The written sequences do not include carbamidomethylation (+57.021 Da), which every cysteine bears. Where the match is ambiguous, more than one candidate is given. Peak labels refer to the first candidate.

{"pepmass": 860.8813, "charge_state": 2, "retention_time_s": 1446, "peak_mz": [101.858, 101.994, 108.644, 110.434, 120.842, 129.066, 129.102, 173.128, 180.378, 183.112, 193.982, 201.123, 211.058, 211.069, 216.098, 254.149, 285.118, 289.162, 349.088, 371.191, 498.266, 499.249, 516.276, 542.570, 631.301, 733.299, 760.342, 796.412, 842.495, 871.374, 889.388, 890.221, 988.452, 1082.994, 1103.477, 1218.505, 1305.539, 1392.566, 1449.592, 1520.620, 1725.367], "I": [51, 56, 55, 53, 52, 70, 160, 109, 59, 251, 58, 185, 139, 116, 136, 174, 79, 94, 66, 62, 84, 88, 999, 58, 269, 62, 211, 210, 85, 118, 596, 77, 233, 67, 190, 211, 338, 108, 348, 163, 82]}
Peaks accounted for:
ion	m/z
internal AG	129.066
y1-18	129.102
a2	173.128
b2-18	183.112
b2	201.123
internal SAG	216.098
b3-18	254.149
y5-18	498.266
y5-17	499.249
y5	516.276
y6	631.301
b8	733.299
y7	760.342
y8-18	871.374
y8	889.388
y9	988.452
y10	1103.477
y11	1218.505
y12	1305.539
y13	1392.566
y14	1449.592
y15	1520.620
Assignment: LSAGSSDDVEEDPTGNK
Confidence in the match: firm, 99%
Mods: none
Formula: C68H109N19O33
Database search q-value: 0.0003
Measured neutral mass: 1719.748 Da
Order not fixed by the main ion series: L1-S2, P13-K17

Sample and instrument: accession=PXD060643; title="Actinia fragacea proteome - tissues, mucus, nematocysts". The sample was obtained from Actinia fragacea. Sample details: material: nematocysts; extract: SDT buffer protein extract, trypsin digest. Peptides were generated by digestion with trypsin. Instrument of acquisition: Q Exactive HF.